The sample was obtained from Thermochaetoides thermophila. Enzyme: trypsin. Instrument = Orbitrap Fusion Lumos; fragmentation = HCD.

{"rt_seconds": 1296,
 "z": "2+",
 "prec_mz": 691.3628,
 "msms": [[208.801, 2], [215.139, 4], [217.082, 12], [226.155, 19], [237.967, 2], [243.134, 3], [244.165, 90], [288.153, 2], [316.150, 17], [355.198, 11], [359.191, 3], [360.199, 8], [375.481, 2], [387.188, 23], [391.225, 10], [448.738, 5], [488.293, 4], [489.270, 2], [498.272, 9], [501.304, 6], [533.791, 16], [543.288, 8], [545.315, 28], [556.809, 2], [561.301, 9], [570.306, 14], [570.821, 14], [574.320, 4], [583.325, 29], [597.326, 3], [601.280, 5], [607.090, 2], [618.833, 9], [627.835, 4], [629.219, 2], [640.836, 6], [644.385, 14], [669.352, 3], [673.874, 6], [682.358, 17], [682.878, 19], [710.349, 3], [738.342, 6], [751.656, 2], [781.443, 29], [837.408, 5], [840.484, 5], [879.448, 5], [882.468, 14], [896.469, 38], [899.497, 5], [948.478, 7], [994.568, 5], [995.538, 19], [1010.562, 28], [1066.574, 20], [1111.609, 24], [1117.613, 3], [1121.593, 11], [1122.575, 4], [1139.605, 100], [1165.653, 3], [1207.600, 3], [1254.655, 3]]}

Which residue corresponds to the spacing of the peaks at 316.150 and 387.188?
For a gap of 71.038, the match is alanine (A), with residue mass 71.037.

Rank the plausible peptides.
TDVAVDHVGKGQR (99%)

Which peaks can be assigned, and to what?
360.199 (y3 +GQR) | 488.293 (y4 +K) | 545.315 (y5 +G) | 644.385 (y6 +V) | 781.443 (y7 +H) | 391.225 (y7(2+)) | 896.469 (y8 +D) | 448.738 (y8(2+)) | 995.538 (y9 +V) | 498.272 (y9(2+)) | 1066.574 (y10 +A) | 533.791 (y10(2+)) | 1165.653 (y11 +V) | 583.325 (y11(2+)) | 640.836 (y12(2+) +D) | 217.082 (b2 +TD) | 316.150 (b3 +V) | 387.188 (b4 +A) | 601.280 (b6 +VD) | 738.342 (b7 +H) | 837.408 (b8 +V) | 1207.600 (b12) | 879.448 (y8-NH3) | 489.270 (y9-H2O(2+)) | 574.320 (y11-H2O(2+)) | 288.153 (a3) | 359.191 (a4) | 710.349 (a7) | 682.358 (precursor-H2O(2+))